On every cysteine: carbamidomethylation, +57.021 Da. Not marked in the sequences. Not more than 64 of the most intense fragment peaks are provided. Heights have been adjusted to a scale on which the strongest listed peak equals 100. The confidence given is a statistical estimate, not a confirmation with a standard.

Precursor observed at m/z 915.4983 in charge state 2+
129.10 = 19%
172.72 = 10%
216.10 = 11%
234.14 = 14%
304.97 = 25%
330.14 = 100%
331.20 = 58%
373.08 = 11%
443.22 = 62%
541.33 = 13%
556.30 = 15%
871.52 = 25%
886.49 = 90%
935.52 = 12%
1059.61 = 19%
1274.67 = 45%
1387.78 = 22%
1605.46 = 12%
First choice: NSQLLSQSTPLTTKPSK
P(correct): 0.90
Formula: C78H136N22O28; Calculated mass: 1828.9894 Da; Mass error: -4.0 ppm; Share of listed intensity explained: 72%; Bond coverage: 7 of 16; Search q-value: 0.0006; Protein match: Protein NPAT (Npat, Q8BMA5); Measured neutral mass: 1828.982 Da; Order taken from the database: N1-Q3, S6-Q7, S8-T9, P10-K14, S16-K17
Matched peaks: b(3) = 330.14, b(4) = 443.22, y(3) = 331.20, y(12) = 1274.67, y(8) = 871.52, y(13) = 1387.78, y(1)-H2O = 129.10, y(10) = 1059.61, b(5) = 556.30, y(2) = 234.14, int(PLTTK) = 541.33, int(SQ) = 216.10

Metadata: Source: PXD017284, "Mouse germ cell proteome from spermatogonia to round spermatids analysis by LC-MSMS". Material from Mus musculus was analysed. Sample conditions: material: male germ cells; fraction: fraction 5. Digestion: trypsin. Instrument and fragmentation method: Q Exactive HF, HCD.